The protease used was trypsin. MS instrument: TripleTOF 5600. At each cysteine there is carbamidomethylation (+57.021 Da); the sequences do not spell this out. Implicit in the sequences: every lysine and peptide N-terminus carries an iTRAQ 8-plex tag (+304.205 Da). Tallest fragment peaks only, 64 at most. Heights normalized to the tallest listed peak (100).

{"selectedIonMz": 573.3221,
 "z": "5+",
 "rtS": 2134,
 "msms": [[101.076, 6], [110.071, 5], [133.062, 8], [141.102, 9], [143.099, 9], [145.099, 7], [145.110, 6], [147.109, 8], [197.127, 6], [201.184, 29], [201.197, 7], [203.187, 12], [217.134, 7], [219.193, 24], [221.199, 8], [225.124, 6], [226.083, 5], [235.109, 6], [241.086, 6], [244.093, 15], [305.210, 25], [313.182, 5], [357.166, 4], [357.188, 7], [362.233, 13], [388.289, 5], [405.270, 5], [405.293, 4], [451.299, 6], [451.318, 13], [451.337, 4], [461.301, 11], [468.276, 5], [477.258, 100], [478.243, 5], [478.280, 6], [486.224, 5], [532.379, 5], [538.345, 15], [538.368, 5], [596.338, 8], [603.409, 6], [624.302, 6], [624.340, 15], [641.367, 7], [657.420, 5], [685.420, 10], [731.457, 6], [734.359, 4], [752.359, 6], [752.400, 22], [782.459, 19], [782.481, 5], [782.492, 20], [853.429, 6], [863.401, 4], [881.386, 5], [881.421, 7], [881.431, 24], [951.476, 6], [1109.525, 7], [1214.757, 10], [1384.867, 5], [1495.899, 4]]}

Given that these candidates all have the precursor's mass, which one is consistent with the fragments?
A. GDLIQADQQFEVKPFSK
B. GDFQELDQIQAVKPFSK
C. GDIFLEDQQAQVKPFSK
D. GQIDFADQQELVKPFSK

The peptide is GDFQELDQIQAVKPFSK (B). How many b and y ions does each candidate match? 8 for A, 13 for B, 8 for C and 7 for D.

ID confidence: 99%
Fragment matches:
- 305.210: cleaved tag
- 362.233: b1
- 451.318: y1
- 477.258: b2
- 538.345: y2
- 596.338: a3
- 603.409: int(AVK)
- 624.340: b3
- 657.420: y6^2+
- 685.420: y3
- 752.400: b4
- 782.481: y4
- 853.429: a5
- 881.431: b5
- 1109.525: b7
- 1214.757: y5
- 1384.867: y7
- 1495.899: y8-NH3